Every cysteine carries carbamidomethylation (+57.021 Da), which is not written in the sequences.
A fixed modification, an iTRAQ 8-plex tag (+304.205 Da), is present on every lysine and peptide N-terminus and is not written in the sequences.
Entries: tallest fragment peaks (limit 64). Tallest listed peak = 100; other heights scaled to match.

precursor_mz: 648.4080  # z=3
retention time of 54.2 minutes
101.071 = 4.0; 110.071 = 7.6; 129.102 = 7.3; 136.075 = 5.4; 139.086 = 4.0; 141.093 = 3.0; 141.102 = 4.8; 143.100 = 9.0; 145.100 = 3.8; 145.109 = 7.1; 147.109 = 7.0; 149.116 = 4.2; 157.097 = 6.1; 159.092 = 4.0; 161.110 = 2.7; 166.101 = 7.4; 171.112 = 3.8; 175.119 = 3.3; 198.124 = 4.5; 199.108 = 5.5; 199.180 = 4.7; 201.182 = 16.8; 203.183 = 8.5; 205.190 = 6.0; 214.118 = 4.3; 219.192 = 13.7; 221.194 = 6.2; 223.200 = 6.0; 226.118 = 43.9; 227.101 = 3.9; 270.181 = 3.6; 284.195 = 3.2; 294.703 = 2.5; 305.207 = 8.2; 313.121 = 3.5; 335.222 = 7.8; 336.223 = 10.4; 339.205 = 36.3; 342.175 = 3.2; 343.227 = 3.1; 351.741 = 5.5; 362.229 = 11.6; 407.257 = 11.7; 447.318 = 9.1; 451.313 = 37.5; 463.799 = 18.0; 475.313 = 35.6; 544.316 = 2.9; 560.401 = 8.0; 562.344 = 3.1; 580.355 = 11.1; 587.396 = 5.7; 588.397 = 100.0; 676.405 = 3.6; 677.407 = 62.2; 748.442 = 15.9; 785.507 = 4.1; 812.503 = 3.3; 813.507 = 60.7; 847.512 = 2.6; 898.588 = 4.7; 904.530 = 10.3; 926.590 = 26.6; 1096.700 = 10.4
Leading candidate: GLLPQLLGVAPEK, 0.70; else GLIPQLIGVAPEK, 0.30
These differ only by I and L, which have the same mass.
Fragment matches (best match):
101.071 = 4.0 immonium Q; 110.071 = 7.6 ?; 129.102 = 7.3 internal GV-CO; 136.075 = 5.4 ?; 139.086 = 4.0 ?; 141.093 = 3.0 ?; 141.102 = 4.8 ?; 143.100 = 9.0 ?; 145.100 = 3.8 ?; 145.109 = 7.1 ?; 147.109 = 7.0 ?; 149.116 = 4.2 ?; 157.097 = 6.1 internal GV; 159.092 = 4.0 ?; 161.110 = 2.7 ?; 166.101 = 7.4 ?; 171.112 = 3.8 internal LG; 175.119 = 3.3 ?; 198.124 = 4.5 internal PQ-CO; 199.108 = 5.5 internal PE-CO; 199.180 = 4.7 ?; 201.182 = 16.8 ?; 203.183 = 8.5 ?; 205.190 = 6.0 ?; 214.118 = 4.3 ?; 219.192 = 13.7 ?; 221.194 = 6.2 ?; 223.200 = 6.0 ?; 226.118 = 43.9 internal PQ; 227.101 = 3.9 internal PE; 270.181 = 3.6 internal LGV; 284.195 = 3.2 internal LLG; 294.703 = 2.5 ?; 305.207 = 8.2 intact tag; 313.121 = 3.5 ?; 335.222 = 7.8 ?; 336.223 = 10.4 ?; 339.205 = 36.3 y3^2; 342.175 = 3.2 ?; 343.227 = 3.1 ?; 351.741 = 5.5 ?; 362.229 = 11.6 b1; 407.257 = 11.7 ?; 447.318 = 9.1 a2; 451.313 = 37.5 y1; 463.799 = 18.0 ?; 475.313 = 35.6 b2; 544.316 = 2.9 ?; 560.401 = 8.0 a3; 562.344 = 3.1 y2-H2O; 580.355 = 11.1 y2; 587.396 = 5.7 ?; 588.397 = 100.0 b3; 676.405 = 3.6 ?; 677.407 = 62.2 y3; 748.442 = 15.9 y4; 785.507 = 4.1 a5; 812.503 = 3.3 ?; 813.507 = 60.7 b5; 847.512 = 2.6 y5; 898.588 = 4.7 a6; 904.530 = 10.3 y6; 926.590 = 26.6 b6; 1096.700 = 10.4 b8

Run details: The peptides result from digestion with trypsin. The instrument was Q Exactive.